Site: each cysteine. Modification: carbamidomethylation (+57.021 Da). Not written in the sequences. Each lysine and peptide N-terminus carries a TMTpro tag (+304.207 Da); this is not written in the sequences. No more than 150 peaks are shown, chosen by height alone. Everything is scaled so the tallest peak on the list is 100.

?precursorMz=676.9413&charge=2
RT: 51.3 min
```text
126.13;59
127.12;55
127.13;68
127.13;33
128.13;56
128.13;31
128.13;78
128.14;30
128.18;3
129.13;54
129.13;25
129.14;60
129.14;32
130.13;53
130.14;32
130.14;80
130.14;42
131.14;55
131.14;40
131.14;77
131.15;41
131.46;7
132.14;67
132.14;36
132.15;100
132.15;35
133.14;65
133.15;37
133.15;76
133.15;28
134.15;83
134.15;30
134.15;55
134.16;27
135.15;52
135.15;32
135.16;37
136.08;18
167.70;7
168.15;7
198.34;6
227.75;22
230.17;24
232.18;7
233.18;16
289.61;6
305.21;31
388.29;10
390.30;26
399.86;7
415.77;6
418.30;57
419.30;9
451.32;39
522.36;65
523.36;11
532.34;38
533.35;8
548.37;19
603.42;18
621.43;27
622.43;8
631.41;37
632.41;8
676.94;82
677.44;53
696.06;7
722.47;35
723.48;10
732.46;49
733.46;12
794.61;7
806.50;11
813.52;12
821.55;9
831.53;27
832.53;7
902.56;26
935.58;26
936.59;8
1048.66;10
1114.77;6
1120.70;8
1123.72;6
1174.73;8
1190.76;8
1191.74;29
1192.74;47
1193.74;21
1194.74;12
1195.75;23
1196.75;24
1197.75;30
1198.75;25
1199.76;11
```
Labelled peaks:
451.32 → y1 +K
522.36 → y2 +A
621.43 → y3 +V
722.47 → y4 +T
821.55 → y5 +V
935.58 → y6 +N
418.30 → b1 +I
532.34 → b2 +N
631.41 → b3 +V
732.46 → b4 +T
831.53 → b5 +V
902.56 → b6 +A
813.52 → b5-H2O
390.30 → a1
603.42 → a3
676.94 → p^2
305.21 → whole tag
126.13 → reporter ion
127.12 → reporter ion
127.13 → reporter ion
127.13 → reporter ion
128.13 → reporter ion
128.13 → reporter ion
128.13 → reporter ion
128.14 → reporter ion
129.13 → reporter ion
129.13 → reporter ion
129.14 → reporter ion
129.14 → reporter ion
130.13 → reporter ion
130.14 → reporter ion
130.14 → reporter ion
130.14 → reporter ion
131.14 → reporter ion
131.14 → reporter ion
131.14 → reporter ion
131.15 → reporter ion
132.14 → reporter ion
132.14 → reporter ion
132.15 → reporter ion
132.15 → reporter ion
133.14 → reporter ion
133.15 → reporter ion
133.15 → reporter ion
133.15 → reporter ion
134.15 → reporter ion
134.15 → reporter ion
134.15 → reporter ion
134.16 → reporter ion
135.15 → reporter ion
135.15 → reporter ion
135.16 → reporter ion
419.30 → b1 M+1
523.36 → y2 M+1
533.35 → b2 M+1
622.43 → y3 M+1
632.41 → b3 M+1
677.44 → p^2 M+1
723.48 → y4 M+1
733.46 → b4 M+1
832.53 → b5 M+1
936.59 → y6 M+1
Assignment: INVTVAK
Reliability: confident, 99%
Runners-up: none in contention
Molecular formula: C49[13C]14H111N11[15N]4O16; Monoisotopic mass: 1351.8684 Da; Bond coverage: 6 of 6; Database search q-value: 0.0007; Taxon: Homo sapiens; Precursor neutral mass: 1351.868 Da; Residues the ladder does not order: none

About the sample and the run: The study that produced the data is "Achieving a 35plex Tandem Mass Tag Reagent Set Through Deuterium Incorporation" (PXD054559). Sample origin: Homo sapiens. Experimental condition: material: cells. Protein digestion was performed with trypsin. The method of fragmentation was HCD.